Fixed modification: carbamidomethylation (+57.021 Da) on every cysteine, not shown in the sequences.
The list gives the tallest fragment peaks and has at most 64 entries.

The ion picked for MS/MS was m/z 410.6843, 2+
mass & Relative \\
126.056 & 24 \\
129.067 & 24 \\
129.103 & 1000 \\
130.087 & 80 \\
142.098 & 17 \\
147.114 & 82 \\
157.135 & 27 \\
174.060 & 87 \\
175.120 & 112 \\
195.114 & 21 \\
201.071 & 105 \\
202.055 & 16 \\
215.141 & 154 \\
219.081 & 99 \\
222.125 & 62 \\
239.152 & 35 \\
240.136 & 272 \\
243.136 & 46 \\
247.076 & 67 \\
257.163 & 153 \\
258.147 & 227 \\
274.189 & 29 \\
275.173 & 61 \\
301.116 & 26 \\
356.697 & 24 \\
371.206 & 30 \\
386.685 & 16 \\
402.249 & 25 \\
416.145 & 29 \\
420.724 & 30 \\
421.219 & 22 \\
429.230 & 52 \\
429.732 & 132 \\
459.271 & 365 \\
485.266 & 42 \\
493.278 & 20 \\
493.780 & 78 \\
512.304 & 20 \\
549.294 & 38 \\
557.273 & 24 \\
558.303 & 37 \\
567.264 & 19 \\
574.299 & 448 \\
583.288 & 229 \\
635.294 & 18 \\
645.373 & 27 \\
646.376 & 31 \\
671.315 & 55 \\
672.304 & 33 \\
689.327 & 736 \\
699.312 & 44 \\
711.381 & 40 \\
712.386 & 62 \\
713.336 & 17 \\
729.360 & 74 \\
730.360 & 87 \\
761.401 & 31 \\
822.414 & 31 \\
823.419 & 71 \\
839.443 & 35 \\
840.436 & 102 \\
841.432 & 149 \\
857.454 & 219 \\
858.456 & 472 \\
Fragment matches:
689.327: y6
574.299: y5
459.271: y4
257.163: y2-NH3
175.120: y1
219.081: a2
247.076: b2
671.315: y6-H2O
672.304: y6-NH3
416.145: int DDGQ
274.189: y2
301.116: int DGQ
402.249: y3
557.273: y5-NH3
Best match: MDDGQVR
Confidence: 0.99
Modifications: none; Formula: C31H53N11O13S; Calculated monoisotopic mass: 819.3545 Da; Mass error: -0.6 ppm; Bonds covered: 6 of 6; Protein: Single-stranded DNA-binding protein, mitochondrial (LOC113508427, A0A7E5X262)

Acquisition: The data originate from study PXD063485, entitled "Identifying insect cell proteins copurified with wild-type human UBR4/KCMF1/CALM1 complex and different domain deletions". Taxon: Trichoplusia ni. Experimental condition: strain: High Five cells; material: purified recombinant human UBR4/KCMF1/CALM1 complex with copurified insect proteins; extract: HisTrap affinity and size-exclusion purification. The proteins underwent trypsin digestion. Measured on Orbitrap Exploris 480 (HCD).